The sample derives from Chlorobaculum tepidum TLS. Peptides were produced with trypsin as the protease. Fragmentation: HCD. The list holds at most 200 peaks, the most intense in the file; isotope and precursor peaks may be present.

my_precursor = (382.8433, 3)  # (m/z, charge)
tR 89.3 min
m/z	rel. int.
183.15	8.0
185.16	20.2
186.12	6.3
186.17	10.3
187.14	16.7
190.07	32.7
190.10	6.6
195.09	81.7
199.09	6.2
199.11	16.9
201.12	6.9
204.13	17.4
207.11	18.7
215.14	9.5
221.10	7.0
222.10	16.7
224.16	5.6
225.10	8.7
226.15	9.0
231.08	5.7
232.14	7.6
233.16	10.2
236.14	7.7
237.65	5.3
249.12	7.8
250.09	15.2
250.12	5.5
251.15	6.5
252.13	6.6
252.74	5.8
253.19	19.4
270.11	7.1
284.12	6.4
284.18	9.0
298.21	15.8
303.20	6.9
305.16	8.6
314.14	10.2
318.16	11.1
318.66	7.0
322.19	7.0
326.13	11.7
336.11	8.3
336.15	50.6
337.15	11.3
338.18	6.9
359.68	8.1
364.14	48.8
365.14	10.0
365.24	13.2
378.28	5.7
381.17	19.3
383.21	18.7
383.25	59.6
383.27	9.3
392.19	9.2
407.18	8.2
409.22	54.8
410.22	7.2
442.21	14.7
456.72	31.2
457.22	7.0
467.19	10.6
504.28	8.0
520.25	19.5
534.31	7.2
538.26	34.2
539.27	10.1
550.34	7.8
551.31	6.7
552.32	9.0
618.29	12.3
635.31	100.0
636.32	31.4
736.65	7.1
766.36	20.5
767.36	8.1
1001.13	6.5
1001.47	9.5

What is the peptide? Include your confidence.
WGHMPESFR
Confidence in the match: 99%

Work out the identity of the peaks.
y5 at 635.31; y3 at 409.22; y4 at 538.26; y5 M+1 at 636.32; y6 at 766.36; y4-H2O at 520.25; b3 at 381.17; y5-NH3 at 618.29; GHM internal at 326.13; y5^2 at 318.16; PES internal at 314.14; y4 M+1 at 539.27; y3-NH3 at 392.19; y2-NH3 at 305.16; y6 M+1 at 767.36; y3 M+1 at 410.22; y5^2 M+1 at 318.66; y2 at 322.19

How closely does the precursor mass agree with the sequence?
Referenced to the computed m/z of 382.8432, the error is +0.4 ppm.

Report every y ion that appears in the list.
y2, y3, y4, y5 and y6.